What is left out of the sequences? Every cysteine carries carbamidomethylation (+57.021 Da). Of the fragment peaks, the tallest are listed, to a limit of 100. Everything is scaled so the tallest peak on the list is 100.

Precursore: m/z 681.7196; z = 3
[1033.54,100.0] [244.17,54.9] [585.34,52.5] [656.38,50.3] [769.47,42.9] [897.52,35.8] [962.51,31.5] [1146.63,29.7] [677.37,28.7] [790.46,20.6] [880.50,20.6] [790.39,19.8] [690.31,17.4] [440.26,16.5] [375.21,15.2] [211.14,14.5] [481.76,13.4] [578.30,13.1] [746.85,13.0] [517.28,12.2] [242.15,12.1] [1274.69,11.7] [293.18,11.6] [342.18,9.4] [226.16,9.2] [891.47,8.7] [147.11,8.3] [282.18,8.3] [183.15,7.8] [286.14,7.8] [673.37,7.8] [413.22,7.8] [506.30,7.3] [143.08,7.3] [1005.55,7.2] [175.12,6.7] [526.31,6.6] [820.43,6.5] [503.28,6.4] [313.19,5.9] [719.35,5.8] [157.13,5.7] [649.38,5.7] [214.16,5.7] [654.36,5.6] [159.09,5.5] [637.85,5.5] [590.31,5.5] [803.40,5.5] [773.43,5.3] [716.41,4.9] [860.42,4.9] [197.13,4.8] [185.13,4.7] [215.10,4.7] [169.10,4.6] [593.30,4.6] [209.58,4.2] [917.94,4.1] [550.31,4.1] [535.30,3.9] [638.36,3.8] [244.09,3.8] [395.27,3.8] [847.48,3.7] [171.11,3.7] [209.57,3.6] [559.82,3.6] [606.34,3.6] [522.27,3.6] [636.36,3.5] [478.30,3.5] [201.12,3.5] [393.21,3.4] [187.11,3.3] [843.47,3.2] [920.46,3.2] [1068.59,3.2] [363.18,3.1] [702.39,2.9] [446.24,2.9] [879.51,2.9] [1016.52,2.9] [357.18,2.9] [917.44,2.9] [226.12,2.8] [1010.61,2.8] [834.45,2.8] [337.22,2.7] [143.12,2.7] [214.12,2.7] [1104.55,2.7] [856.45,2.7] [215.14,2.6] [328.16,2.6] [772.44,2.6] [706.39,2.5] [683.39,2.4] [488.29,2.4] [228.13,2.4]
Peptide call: AAANIHVIGDAIQIAPLMPK (confidence 99%)
PTMs: none | Chemical formula: C92H155N25O25S | Precursor mass error: +1.1 ppm | Backbone bonds with an ion: 17 of 19 | Protein: Flavocytochrome C (hcaD, Q0K5T8) | Protein's organism: Cupriavidus necator | Measured neutral mass: 2042.137 Da | Stretches of unproven order: I5-H6
Assigned peaks:
| m/z | ion |
|---|---|
| 1033.54 | b11 |
| 244.17 | y2 |
| 585.34 | y5 |
| 656.38 | y6 |
| 769.47 | y7 |
| 897.52 | y8 |
| 962.51 | b10 |
| 1146.63 | b12 |
| 677.37 | b7 |
| 790.46 | b8 |
| 880.50 | y8-NH3 |
| 375.21 | y3 |
| 211.14 | internal PL |
| 481.76 | b10 2+ |
| 578.30 | b6 |
| 517.28 | b11 2+ |
| 242.15 | internal IQ |
| 1274.69 | b13 |
| 293.18 | y5 2+ |
| 342.18 | internal PLM |
| 226.16 | y2-H2O |
| 147.11 | y1 |
| 282.18 | internal IAP |
| 183.15 | internal PL-CO |
| 413.22 | internal APLM |
| 143.08 | b2 |
| 1005.55 | a11 |
| 313.19 | internal AIQ |
| 157.13 | internal AI-CO |
| 649.38 | a7 |
| 214.16 | internal IQ-CO |
| 637.85 | b13 2+ |
| 773.43 | b8-NH3 |
| 185.13 | internal AI |
| 169.10 | internal AP |
| 550.31 | a6 |
| 244.09 | internal GDA |
| 395.27 | internal IAPL |
| 847.48 | b9 |
| 171.11 | internal IG |
| 1016.52 | b11-NH3 |
| 357.18 | internal IGDA |
| 1010.61 | y9 |
| 143.12 | internal IG-CO |
| 214.12 | b3 |
| 328.16 | b4 |
| 488.29 | y4 |
| 228.13 | internal NI |
Likely co-fragmented peptide: VDAVFTINDPQAVGADLAAR, 3+, precursor 681.69. Ions: y1 175.12, b2 215.10, b3 286.14, y7 673.37, y8 772.44, y9 843.47, y11 1068.59

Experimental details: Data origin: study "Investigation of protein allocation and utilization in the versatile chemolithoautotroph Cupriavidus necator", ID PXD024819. Sample origin: Cupriavidus necator H16. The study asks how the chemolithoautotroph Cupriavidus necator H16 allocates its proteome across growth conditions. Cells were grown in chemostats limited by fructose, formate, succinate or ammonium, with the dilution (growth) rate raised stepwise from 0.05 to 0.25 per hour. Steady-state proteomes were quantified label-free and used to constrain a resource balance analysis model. The sample: strain: H16 (DSM 428); genome: GCA_000009285.2; material: whole cells; setting: chemostat steady state; medium: minimal medium, ammonium limitation (fructose carbon source); dilution rate: 0.25 per hour. Enzymatic digestion was performed using trypsin. Instrument: Q Exactive HF (fragmentation by HCD).